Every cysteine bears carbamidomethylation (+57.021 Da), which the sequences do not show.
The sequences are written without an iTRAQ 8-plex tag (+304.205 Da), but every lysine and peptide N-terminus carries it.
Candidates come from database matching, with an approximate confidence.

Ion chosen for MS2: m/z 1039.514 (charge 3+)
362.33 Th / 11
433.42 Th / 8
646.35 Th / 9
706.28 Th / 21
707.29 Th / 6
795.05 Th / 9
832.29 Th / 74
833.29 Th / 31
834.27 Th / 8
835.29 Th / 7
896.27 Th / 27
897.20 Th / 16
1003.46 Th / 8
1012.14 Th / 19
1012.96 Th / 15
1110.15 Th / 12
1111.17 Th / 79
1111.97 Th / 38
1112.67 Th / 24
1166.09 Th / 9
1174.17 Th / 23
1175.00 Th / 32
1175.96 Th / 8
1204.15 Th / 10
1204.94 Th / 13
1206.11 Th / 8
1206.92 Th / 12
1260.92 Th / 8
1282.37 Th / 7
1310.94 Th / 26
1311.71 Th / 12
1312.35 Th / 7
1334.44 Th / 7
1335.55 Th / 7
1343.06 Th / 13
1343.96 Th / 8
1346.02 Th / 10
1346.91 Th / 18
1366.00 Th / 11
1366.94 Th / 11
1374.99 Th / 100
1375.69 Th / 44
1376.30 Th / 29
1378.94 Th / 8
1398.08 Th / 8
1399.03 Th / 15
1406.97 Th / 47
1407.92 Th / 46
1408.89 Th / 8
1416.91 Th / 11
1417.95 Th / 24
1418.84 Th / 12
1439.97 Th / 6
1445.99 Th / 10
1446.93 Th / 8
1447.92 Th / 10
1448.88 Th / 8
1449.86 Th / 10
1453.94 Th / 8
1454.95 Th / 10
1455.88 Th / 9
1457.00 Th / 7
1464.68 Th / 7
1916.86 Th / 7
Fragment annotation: 362.33 = b1, 433.42 = b2, 706.28 = b5, 707.29 = b5 isotope, 896.27 = y7, 897.20 = y7 isotope, 1003.46 = b16++, 1111.17 = b18++, 1112.67 = y9, 1204.15 = b20++, 1260.92 = b21++, 1335.55 = b10, 1343.06 = y23++, 1398.08 = b23++, 1464.68 = b11
Matches:
* GAGTDENCLIEILASRTN[Deamidated]GEIFQM[Oxidation]R (confidence 95%)
Modifications: deamidation on N18 and oxidation on M24
Formula: C123[13C]7H214N37[15N]O46S2
Calculated mass: 3115.5221 Da
Matched intensity: 22%
Cleavages seen: 10 of 24
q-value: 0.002
Measured neutral mass: 3115.520 Da

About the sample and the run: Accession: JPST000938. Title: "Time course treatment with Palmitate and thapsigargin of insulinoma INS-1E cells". The sample originates from Rattus rattus. Proteins digested, iTRAQ 8-plex labelled, pooled, fractionated by liquid chromatography (fractions each run separately), analysed by LC-MS/MS on LTQ Orbitrap Velos. Experimental condition: material: INS-1E insulinoma cells; strain: INS-1E. Cleaved with trypsin. Mass spectrometer: LTQ Orbitrap Velos. Fragmentation method: CID. Expect fragment mass errors of up to 0.5 m/z.